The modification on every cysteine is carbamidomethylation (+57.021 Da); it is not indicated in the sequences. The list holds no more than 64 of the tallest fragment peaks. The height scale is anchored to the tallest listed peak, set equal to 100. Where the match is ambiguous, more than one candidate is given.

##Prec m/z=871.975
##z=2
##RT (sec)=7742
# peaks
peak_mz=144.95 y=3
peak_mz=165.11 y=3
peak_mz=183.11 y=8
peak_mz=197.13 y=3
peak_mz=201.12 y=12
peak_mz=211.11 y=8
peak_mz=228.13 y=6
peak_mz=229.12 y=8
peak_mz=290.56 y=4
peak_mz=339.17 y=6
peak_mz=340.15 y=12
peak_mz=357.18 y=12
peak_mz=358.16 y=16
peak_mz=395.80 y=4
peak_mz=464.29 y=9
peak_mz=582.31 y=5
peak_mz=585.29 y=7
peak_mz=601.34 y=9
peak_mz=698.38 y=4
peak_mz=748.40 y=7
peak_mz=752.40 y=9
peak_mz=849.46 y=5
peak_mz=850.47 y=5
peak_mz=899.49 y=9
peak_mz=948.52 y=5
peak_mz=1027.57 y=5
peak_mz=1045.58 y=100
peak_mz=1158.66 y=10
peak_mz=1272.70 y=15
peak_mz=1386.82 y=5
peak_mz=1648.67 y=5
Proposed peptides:
1. EVEINIPVTFHGLFK (prob. 99%)
Molecular formula: C83H127N19O22
Share of listed intensity explained: 85%
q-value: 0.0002
Source protein: Retinoid isomerohydrolase (RPE65, Q16518)
Position in protein: 517-531
Taxon: Homo sapiens
Precursor neutral mass: 1741.935 Da
Peptide ends: one end was not made by the enzyme
Stretches of unproven order: E1-V2, G12-K15
Assignments: 197.13 is internal PV; 201.12 is a2; 211.11 is b2-H2O; 228.13 is internal IN; 229.12 is b2; 339.17 is internal EIN-H2O; 340.15 is b3-H2O; 357.18 is internal EIN; 358.16 is b3; 464.29 is y4; 582.31 is internal PVTFH; 585.29 is b5; 601.34 is y5; 698.38 is b6; 748.40 is y6; 849.46 is y7; 850.47 is y7 isotope; 948.52 is y8; 1027.57 is y9-H2O; 1045.58 is y9; 1158.66 is y10; 1272.70 is y11

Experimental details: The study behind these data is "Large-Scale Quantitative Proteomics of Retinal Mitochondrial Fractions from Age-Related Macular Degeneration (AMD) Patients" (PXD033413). The sample was taken from Homo sapiens. Protease used: trypsin. Mass spectrometer used: Orbitrap Fusion Lumos.